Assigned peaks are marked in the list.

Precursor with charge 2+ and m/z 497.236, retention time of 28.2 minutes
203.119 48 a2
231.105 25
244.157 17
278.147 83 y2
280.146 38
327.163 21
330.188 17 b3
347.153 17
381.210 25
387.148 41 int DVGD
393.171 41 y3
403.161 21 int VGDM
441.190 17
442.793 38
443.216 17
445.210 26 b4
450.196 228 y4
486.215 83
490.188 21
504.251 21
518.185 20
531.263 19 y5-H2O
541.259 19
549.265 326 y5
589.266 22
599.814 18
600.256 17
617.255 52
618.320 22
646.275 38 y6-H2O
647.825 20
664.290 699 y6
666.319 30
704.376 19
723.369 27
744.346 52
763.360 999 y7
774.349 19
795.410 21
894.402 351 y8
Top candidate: VMVDVGDMK
Match confidence: 99%
Chemical formula: C41H72N10O14S2
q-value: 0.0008
Neutral mass: 992.457 Da
Order taken from the database: M8-K9

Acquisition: The proteins had been digested by trypsin.